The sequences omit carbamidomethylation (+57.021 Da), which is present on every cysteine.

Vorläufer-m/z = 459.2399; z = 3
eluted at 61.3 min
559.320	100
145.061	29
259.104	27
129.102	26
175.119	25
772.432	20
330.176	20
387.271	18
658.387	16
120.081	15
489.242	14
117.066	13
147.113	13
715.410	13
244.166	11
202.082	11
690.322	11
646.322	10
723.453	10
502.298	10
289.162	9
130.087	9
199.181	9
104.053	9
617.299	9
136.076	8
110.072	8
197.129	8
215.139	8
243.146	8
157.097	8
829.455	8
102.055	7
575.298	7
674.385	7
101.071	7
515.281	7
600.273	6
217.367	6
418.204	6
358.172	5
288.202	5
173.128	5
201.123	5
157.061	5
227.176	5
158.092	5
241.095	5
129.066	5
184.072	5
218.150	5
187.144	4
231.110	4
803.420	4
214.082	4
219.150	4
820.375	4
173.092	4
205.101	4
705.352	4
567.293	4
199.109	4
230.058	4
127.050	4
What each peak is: y1 (175.119), y5 (489.242), b6 (646.322), y3 (289.162), imm(M) (104.053), y6 (617.299), imm(E) (102.055), imm(Q) (101.071), b5 (515.281), y6-NH3 (600.273), y4 (418.204), y1-NH3 (158.092)
Sequence: KATVDMLQAEGGR 0.90
Explained intensity: 17%
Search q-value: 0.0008
Taxon: Homo sapiens
Measured neutral mass: 1374.698 Da
Order taken from the database: K1-D5
Probably co-isolated: SGGGVGDVLR (2+), giving b2 (145.061), b3 (202.082), b4 (259.104), y2 (288.202), b5 (358.172), y3 (387.271), y4 (502.298), y5 (559.320), y6 (658.387), y7 (715.410), y8 (772.432), y9 (829.455)

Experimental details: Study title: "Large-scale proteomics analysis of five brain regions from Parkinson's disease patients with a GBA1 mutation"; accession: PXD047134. The sample derives from Homo sapiens. Digestion enzyme: trypsin. Spectra from Q Exactive HF, fragmentation method HCD.